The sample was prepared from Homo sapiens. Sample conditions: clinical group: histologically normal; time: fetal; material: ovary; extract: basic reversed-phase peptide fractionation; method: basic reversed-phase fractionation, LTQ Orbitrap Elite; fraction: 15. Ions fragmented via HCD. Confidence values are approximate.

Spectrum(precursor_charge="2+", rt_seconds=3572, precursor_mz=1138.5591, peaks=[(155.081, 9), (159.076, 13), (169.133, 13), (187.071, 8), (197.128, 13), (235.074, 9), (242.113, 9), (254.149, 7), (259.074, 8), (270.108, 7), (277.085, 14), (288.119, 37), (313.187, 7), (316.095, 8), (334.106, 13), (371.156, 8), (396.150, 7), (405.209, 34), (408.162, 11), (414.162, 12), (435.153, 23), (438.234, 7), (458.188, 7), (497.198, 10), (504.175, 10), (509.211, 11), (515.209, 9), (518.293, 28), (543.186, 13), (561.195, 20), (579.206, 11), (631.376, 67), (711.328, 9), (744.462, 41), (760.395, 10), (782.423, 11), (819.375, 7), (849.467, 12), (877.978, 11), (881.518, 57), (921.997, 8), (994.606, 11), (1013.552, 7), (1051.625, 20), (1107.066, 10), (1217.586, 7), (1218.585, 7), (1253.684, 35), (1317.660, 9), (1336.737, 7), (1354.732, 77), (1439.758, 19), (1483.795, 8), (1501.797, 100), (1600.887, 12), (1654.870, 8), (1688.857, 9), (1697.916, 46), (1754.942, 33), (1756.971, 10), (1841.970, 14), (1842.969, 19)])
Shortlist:
#1 TGEM[Oxidation]SGPVFTDSGIHIILRTE (confidence 90%)
Formula: C98H158N26O34S; Calculated monoisotopic mass: 2275.1154 Da; Share of listed intensity explained: 80%; Bonds covered: 15 of 20; From protein: Peptidyl-prolyl cis-trans isomerase NIMA-interacting 1 (PIN1, Q13526); Location: 143-163; Observed mass: 2275.104 Da; Residues whose order the peaks leave open: T1-G2, P7-V8, D11-S12, R19-E21
Fragment matches: 155.081 is GP internal | 159.076 is b2 | 169.133 is PV-CO internal | 187.071 is GE internal | 197.128 is PV internal | 235.074 is M[Oxidation]S internal | 242.113 is SGP internal | 254.149 is GPV internal | 259.074 is EM[Oxidation]-H2O internal | 270.108 is b3-H2O | 277.085 is EM[Oxidation] internal | 288.119 is b3 | 316.095 is GEM[Oxidation]-H2O internal | 334.106 is GEM[Oxidation] internal | 371.156 is b4-CH4SO | 405.209 is y3 | 435.153 is b4 | 458.188 is b5-CH4SO | 504.175 is b5-H2O | 515.209 is b6-CH4SO | 518.293 is y4 | 561.195 is b6-H2O | 579.206 is b6 | 631.376 is y5 | 711.328 is b8-CH4SO | 744.462 is y6 | 849.467 is y15(2+) | 877.978 is y16(2+) | 881.518 is y7 | 994.606 is y8 | 1051.625 is y9 | 1253.684 is y11 | 1354.732 is y12 | 1483.795 is y13-H2O | 1501.797 is y13 | 1697.916 is y15 | 1754.942 is y16 | 1841.970 is y17 | 1842.969 is y17+i